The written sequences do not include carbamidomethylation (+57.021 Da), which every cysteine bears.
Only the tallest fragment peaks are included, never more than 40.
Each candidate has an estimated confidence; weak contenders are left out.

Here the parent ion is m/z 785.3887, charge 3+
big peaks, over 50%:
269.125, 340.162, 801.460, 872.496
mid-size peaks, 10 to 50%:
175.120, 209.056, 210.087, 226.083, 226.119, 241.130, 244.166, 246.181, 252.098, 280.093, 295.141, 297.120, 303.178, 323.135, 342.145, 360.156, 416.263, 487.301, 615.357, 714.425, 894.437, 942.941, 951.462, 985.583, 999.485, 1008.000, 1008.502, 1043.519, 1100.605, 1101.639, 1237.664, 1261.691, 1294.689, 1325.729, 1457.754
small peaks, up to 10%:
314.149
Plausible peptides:
1. [+26.0157]-NQALNTDNYGHDLASVQALQR 65%
Labelled peaks: 175.12 is y1, 303.18 is y2, 416.26 is y3, 487.30 is y4, 615.36 is y5, 714.43 is y6, 801.46 is y7, 872.50 is y8, 985.58 is y9, 1100.61 is y10, 1237.66 is y11, 1294.69 is y12, 1457.75 is y13, 894.44 is y16^2+, 951.46 is y17^2+, 1008.00 is y18^2+, 1043.52 is y19^2+, 269.13 is b2, 340.16 is b3, 942.94 is y17-17^2+, 999.49 is y18-17^2+, 252.10 is b2-17, 323.14 is b3-17, 241.13 is a2, 1008.50 is y18^2+ M+1

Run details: Taxon: Mus musculus. Sample details: material: whole brain lysate immunoprecipitate; treatment: anti-Gαo IP, GTPγS; dose: 100 µM nucleotide; extract: gel plug in-gel tryptic digest. The peptides result from digestion with trypsin. What were the spectra measured on? Q Exactive Plus.